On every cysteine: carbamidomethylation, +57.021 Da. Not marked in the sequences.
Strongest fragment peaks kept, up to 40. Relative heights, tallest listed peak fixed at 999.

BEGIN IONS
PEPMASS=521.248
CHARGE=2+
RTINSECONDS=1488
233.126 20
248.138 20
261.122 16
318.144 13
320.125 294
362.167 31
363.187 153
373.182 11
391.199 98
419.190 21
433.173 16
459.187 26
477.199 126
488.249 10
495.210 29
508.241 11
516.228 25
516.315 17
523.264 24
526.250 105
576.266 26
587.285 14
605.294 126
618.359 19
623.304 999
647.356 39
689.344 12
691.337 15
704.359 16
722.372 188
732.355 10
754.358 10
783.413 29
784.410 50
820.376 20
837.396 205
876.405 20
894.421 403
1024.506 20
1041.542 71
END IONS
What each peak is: y3 363.19, y4 526.25, y5 623.30, y6 722.37, y7 837.40, y8 894.42, b3 320.13, b4 419.19, y4-H2O 508.24, y5-H2O 605.29, y6-H2O 704.36, y7-NH3 820.38, y8-H2O 876.41, a4 391.20, PY-CO internal 233.13, PY internal 261.12, PYTD internal 477.20
Candidate: FGDVPYTDK
Confidence: confident
Modifications: none; Chemical formula: C48H68N10O16; Theoretical neutral mass: 1040.4815 Da; Backbone bonds with an ion: 6 of 8; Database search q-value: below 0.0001
Likely interfering peptide: SGIHMEVIR (2+, m/z 521.28): y4 516.32, y5 647.36, b7 754.36, y6 784.41

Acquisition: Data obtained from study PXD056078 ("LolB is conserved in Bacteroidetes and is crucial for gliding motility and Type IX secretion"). organism=Flavobacterium johnsoniae. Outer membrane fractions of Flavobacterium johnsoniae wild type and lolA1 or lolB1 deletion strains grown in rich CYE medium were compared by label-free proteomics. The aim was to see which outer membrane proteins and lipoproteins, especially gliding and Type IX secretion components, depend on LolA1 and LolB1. The digesting enzyme was trypsin. Mass spectrometer: timsTOF Pro.